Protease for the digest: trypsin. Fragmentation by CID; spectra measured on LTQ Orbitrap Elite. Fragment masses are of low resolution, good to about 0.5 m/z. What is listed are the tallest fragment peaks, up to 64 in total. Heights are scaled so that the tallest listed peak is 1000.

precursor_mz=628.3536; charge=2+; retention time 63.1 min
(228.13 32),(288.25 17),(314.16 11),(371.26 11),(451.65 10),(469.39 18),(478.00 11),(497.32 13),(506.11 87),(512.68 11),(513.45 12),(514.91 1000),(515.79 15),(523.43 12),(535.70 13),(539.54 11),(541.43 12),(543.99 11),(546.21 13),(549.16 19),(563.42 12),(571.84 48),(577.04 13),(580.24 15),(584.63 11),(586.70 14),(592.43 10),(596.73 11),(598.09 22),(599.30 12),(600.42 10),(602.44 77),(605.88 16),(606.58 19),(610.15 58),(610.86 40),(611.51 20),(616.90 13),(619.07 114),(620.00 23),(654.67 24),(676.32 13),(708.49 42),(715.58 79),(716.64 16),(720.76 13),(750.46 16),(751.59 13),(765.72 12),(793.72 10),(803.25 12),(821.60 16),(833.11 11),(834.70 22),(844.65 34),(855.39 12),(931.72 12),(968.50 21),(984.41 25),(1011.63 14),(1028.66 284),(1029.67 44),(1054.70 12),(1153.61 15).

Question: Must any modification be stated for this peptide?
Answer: No, none.

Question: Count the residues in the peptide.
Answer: It contains 11 residues.

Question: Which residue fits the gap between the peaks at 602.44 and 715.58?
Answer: Measured gap 113.14 versus residue mass 113.08: a match to leucine or isoleucine (L/I).

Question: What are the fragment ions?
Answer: 602.44 -> y5 | 715.58 -> y6 +I | 844.65 -> y7 +E | 1028.66 -> y9 +PS | 514.91 -> y9++ | 571.84 -> y10++ +N | 228.13 -> b2 +LN | 968.50 -> b9 | 506.11 -> y9-H2O++ | 619.07 -> precursor-H2O++ | 716.64 -> y6 M+1 | 1029.67 -> y9 M+1

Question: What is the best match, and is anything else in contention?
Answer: LNPSEISNLIR
Est. probability: 99%

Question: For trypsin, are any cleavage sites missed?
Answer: None present.

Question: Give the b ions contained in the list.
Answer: b2 and b9.